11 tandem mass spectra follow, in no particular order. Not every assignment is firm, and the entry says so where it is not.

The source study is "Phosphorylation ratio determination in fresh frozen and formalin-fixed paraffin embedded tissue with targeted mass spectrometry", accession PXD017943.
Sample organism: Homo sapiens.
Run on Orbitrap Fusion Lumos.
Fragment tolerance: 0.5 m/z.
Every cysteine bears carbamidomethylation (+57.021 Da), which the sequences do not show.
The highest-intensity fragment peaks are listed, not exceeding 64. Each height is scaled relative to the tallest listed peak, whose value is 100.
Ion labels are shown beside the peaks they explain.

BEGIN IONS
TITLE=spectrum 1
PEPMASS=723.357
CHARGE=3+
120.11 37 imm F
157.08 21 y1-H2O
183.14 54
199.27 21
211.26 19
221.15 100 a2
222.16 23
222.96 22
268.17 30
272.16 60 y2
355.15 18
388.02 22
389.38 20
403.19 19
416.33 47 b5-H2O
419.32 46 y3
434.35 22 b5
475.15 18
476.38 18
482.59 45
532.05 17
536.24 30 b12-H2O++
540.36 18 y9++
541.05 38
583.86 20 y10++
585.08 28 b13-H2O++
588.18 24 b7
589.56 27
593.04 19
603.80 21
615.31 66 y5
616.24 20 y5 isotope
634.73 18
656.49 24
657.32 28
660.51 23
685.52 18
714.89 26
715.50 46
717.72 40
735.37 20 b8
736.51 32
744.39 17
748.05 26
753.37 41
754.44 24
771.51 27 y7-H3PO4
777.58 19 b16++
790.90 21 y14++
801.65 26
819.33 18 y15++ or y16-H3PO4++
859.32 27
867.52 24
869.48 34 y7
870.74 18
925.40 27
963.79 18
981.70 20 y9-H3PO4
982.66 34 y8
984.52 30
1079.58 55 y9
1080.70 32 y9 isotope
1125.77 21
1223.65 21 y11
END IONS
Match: TFGGAPGFPLGSPLSS[Phospho]PVFPR
Confidence in the match: 0.80
Close rivals: TFGGAPGFPLGSPLS[Phospho]SPVFPR (0.15)

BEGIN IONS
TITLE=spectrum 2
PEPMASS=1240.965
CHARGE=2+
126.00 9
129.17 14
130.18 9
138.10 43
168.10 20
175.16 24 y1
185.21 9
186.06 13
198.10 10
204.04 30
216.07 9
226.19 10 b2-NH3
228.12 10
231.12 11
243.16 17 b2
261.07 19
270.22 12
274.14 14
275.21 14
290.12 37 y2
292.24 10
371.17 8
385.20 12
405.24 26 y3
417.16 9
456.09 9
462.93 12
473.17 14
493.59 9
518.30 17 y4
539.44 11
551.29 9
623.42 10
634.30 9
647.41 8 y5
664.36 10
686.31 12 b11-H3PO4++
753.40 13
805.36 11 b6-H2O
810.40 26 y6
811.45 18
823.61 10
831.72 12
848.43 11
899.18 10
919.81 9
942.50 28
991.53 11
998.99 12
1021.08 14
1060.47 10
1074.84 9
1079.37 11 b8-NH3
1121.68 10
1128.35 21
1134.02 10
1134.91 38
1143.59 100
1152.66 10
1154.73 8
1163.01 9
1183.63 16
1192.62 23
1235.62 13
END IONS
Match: KNT[Phospho]FT[Phospho]AWSDEESDYEIDDR
Confidence in the match: 0.40
Close rivals: KNTFT[Phospho]AWS[Phospho]DEESDYEIDDR (0.25); KNT[Phospho]FTAWS[Phospho]DEESDYEIDDR (0.20); KNTFT[Phospho]AWSDEES[Phospho]DYEIDDR (0.05)

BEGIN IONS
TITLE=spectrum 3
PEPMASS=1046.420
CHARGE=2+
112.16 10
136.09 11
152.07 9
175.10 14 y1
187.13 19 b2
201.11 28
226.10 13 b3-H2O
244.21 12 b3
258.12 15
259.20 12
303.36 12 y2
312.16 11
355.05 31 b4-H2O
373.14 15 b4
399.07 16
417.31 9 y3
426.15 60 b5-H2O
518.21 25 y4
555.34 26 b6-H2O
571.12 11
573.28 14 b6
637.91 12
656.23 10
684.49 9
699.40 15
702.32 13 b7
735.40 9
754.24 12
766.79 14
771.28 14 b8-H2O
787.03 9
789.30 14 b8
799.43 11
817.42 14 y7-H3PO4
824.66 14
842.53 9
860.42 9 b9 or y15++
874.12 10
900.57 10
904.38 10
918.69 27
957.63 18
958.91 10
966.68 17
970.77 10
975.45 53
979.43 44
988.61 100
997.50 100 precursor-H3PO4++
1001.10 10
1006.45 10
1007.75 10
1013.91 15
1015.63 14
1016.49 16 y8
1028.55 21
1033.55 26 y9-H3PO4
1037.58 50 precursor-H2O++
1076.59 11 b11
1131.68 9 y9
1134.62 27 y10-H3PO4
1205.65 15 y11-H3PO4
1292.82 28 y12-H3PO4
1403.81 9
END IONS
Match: EGGEAEESATDTTS[Phospho]ETNKR
Confidence in the match: 0.65
Close rivals: EGGEAEESATDTT[Phospho]SETNKR (0.20); EGGEAEESATDTTSET[Phospho]NKR (0.05); EGGEAEESATDT[Phospho]TSETNKR (0.05)

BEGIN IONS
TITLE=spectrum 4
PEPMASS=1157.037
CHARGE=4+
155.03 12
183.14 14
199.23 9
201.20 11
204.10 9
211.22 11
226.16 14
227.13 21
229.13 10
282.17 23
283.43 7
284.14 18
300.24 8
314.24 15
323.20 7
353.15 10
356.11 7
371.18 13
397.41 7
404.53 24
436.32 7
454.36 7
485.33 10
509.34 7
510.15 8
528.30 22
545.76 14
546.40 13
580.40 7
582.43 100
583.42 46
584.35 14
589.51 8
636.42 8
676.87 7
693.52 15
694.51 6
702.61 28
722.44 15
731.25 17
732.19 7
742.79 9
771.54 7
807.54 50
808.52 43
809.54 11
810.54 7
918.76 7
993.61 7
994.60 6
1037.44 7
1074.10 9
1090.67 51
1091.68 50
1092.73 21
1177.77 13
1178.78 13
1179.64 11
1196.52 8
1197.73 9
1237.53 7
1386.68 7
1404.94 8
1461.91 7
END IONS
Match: unknown

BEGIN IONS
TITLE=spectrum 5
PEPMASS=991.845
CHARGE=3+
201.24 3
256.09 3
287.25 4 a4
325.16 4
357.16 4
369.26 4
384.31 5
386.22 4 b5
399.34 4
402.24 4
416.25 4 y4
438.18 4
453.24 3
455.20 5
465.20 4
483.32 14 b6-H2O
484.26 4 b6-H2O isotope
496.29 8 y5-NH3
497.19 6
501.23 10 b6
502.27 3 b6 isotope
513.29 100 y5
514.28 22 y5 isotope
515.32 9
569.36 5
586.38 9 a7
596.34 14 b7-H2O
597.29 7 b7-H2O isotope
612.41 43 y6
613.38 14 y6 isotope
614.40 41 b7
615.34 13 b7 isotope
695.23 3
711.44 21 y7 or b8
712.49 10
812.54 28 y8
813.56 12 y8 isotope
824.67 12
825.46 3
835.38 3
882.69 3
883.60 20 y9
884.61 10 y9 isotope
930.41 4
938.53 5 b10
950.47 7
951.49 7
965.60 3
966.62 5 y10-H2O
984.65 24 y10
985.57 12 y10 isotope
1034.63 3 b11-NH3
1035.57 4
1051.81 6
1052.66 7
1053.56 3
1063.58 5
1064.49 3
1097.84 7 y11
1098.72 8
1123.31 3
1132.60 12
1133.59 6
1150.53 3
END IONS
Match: VGSAADIPINISETDLS[Phospho]LLTATVVPPSGR
Confidence in the match: 0.70
Close rivals: VGSAADIPINIS[Phospho]ETDLSLLTATVVPPSGR (0.15); VGSAADIPINISET[Phospho]DLSLLTATVVPPSGR (0.10)

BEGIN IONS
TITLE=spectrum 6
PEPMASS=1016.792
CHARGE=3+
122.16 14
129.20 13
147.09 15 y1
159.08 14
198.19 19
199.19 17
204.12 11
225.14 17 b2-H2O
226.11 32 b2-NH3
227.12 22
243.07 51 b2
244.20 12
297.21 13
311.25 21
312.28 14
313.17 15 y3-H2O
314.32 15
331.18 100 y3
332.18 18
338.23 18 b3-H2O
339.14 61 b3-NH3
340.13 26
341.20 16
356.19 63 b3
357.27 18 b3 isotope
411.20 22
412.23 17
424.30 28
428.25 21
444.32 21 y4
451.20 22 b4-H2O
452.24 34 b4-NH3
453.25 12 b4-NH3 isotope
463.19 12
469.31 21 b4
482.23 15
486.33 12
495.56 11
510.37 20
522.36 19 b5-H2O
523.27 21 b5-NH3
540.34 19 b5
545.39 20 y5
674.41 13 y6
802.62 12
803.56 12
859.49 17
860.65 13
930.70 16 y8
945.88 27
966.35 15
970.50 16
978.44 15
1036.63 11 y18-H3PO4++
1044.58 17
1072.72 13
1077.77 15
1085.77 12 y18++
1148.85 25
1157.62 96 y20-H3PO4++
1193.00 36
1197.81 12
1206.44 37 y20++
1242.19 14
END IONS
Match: QNLLAPQNAVS[Phospho]S[Phospho]EETNDFKQETLPSK
Confidence in the match: 0.50
Close rivals: QNLLAPQNAVS[Phospho]SEET[Phospho]NDFKQETLPSK (0.25); QNLLAPQNAVSS[Phospho]EET[Phospho]NDFKQETLPSK (0.20)

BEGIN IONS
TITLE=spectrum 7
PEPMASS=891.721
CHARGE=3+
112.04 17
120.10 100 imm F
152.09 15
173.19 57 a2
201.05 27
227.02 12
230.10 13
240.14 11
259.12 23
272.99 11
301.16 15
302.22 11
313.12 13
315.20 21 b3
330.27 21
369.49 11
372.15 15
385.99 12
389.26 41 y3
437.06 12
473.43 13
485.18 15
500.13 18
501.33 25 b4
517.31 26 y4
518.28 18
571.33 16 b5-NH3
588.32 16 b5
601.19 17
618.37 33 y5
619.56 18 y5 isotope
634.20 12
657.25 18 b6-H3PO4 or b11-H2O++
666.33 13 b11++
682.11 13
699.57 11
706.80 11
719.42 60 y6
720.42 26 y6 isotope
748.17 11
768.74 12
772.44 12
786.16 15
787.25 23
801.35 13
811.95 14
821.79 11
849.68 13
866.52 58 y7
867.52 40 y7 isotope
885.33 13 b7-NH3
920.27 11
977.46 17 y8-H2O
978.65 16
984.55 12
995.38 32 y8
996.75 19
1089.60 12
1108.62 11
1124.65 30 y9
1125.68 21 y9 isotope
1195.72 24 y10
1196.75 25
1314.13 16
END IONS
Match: SLNWSS[Phospho]FVDNTFAEEFTTQNQK
Confidence in the match: 0.65
Close rivals: SLNWS[Phospho]SFVDNTFAEEFTTQNQK (0.15); SLNWSSFVDNT[Phospho]FAEEFTTQNQK (0.15)

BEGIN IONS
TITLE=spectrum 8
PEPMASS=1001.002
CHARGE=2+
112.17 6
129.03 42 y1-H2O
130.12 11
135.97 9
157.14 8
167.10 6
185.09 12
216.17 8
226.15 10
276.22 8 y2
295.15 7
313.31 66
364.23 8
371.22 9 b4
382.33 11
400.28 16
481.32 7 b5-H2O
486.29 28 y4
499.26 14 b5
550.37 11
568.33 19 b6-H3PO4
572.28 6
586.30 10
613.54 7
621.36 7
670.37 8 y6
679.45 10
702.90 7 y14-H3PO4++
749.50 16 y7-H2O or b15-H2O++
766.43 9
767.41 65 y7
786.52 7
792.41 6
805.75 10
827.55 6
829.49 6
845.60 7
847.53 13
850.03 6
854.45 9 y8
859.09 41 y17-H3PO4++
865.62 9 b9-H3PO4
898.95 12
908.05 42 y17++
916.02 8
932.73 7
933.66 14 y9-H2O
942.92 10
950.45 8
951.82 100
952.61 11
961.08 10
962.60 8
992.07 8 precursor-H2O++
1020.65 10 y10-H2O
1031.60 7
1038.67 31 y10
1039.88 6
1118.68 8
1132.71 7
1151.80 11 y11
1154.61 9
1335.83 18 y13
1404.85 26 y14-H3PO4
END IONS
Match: VSPSKS[Phospho]PSLSPSPPSPLEK
Confidence in the match: 0.98
Theoretical neutral mass: 1999.9867 Da | Order taken from the database: V1-S2, P3-S4, P7-S8, S10-P11, P14-S15, P16-L17, E18-K19

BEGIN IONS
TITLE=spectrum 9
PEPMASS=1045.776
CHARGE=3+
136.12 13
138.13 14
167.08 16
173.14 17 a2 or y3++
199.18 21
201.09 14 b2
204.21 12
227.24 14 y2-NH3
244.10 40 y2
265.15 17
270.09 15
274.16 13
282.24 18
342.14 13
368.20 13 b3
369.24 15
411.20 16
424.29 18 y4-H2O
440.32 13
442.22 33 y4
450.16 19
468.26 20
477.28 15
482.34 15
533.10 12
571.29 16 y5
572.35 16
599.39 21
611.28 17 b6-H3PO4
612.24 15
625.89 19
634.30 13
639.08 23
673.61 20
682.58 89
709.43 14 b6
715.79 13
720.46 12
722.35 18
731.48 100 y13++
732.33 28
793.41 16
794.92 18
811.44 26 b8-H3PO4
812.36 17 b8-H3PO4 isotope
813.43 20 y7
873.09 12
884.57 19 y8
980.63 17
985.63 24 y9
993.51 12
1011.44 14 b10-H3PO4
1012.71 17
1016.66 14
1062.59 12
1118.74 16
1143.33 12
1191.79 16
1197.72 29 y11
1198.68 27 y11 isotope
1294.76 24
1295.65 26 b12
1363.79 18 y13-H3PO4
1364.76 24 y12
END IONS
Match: SLS[Phospho]PEDAESLSVLS[Phospho]VPS[Phospho]PDTANQEPTPK
Confidence in the match: 0.45
Close rivals: SLS[Phospho]PEDAESLS[Phospho]VLSVPS[Phospho]PDTANQEPTPK (0.30); SLS[Phospho]PEDAES[Phospho]LSVLSVPS[Phospho]PDTANQEPTPK (0.15)

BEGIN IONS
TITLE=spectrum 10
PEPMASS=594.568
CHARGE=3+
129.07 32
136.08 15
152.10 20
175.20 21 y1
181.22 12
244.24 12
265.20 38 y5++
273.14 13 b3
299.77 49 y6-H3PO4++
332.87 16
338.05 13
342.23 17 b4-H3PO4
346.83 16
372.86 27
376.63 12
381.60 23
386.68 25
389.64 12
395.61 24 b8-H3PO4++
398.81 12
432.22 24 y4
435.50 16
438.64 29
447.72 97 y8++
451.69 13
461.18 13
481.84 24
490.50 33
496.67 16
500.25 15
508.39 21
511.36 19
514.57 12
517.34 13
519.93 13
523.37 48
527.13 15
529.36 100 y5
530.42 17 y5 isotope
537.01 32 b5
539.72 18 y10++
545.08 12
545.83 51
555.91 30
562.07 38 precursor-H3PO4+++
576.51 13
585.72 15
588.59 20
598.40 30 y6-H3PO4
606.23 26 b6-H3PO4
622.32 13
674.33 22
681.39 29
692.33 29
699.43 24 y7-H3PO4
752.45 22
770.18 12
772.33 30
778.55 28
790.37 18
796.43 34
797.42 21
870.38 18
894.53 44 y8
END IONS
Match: SGKS[Phospho]PS[Phospho]PSPTS[Phospho]PGSLR
Confidence in the match: 0.85
Close rivals: other (0.15)
Theoretical neutral mass: 1780.6835 Da | Order taken from the database: S1-K3, S4-P5, P7-S8, P9-S11, G13-L15

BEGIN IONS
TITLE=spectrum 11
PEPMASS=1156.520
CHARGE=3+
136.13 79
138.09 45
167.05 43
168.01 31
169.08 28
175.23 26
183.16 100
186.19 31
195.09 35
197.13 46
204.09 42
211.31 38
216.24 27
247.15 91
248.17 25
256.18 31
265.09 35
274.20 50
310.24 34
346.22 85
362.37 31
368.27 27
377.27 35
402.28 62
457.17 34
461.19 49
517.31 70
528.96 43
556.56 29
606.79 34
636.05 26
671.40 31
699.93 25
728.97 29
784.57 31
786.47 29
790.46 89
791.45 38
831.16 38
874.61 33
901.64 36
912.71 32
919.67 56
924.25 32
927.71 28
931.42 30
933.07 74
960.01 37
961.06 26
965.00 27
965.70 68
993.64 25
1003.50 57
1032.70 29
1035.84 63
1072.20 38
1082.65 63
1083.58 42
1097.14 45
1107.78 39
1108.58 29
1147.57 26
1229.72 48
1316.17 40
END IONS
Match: no reliable match